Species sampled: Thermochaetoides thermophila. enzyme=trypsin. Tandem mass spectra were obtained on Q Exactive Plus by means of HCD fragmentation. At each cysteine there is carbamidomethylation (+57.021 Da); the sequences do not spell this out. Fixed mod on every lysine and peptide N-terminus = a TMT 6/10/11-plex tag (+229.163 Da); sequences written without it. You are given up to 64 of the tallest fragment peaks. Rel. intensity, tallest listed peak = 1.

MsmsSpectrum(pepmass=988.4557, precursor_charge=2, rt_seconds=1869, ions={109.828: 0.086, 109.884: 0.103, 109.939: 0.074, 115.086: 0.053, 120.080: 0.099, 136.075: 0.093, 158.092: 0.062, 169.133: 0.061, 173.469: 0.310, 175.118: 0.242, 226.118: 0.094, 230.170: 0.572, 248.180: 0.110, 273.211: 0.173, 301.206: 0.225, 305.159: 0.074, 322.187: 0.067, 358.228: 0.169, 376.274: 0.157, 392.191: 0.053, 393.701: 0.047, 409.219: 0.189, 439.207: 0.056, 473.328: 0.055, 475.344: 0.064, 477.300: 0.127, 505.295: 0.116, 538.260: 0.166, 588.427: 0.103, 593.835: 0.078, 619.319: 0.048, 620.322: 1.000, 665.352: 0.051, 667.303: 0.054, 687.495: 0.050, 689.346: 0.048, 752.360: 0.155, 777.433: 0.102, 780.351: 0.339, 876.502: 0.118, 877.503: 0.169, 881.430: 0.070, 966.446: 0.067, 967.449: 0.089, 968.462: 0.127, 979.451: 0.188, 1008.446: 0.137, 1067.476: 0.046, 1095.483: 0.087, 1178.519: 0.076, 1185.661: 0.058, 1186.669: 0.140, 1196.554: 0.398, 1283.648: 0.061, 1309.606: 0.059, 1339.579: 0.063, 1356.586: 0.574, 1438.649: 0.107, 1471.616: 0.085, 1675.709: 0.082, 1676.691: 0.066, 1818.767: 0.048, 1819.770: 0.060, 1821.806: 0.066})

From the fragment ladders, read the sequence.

Precursor record: m/z 988.4557 | charge 2+ | neutral mass 1974.897 Da.

Stepping through the y ions from the C-terminus, beginning from water plus a proton (19.018):
y1 175.118: +156.100 = R
y2 322.187: +147.069 = F
y3 409.219: +87.032 = S
y4 538.260: +129.041 = E
y5 667.303: +129.043 = E
y7 881.430: +214.127 = possibly L/I + T
y8 968.462: +87.032 = S
y10 1196.554: +228.092 = possibly D + L/I, or E + V, or M + P, or N + N
y11 1356.586: +160.032 = C(+57.02)
y12 1471.616: +115.030 = D
y14 1675.709: +204.093 = possibly F + G
Delta mass, final y ion to intact peptide (MH+): 300.20 = A with the terminal +229.16

From a start of one proton (1.007), the b ions read from the N-terminal end:
b1 301.206: +300.199 = A with the terminal +229.16
b2 358.228: +57.022 = G
b3 505.295: +147.067 = F
b4 620.322: +115.027 = D
b5 780.351: +160.029 = C(+57.02)
b7 1008.446: +228.095 = possibly D + L/I, or E + V, or M + P, or N + N
b8 1095.483: +87.037 = S
b10 1309.606: +214.123 = possibly L/I + T
b11 1438.649: +129.043 = E

Putting the steps together: AGFDC[gap 228.095]S[gap 214.123]EESFR. This is not a full sequence.

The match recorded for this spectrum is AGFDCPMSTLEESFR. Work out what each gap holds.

228.095: PM, 228.093 by calculation
214.123: TL, 214.132 by calculation
The whole peptide comes to 1974.902 Da, against 1974.897 measured.

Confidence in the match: 0.99
Peaks accounted for:
120.080  imm F
158.092  y1-NH3
175.118  y1
230.170  cleaved tag
273.211  a1
301.206  b1
305.159  y2-NH3
322.187  y2
358.228  b2
392.191  y3-NH3
409.219  y3
477.300  a3
505.295  b3
538.260  y4
620.322  b4
667.303  y5
752.360  a5
780.351  b5
881.430  y7
968.462  y8
979.451  precursor-H2O^2+
1008.446  b7
1067.476  a8
1095.483  b8
1178.519  b9-H2O
1196.554  y10
1309.606  b10
1356.586  y11
1438.649  b11
1471.616  y12
1675.709  y14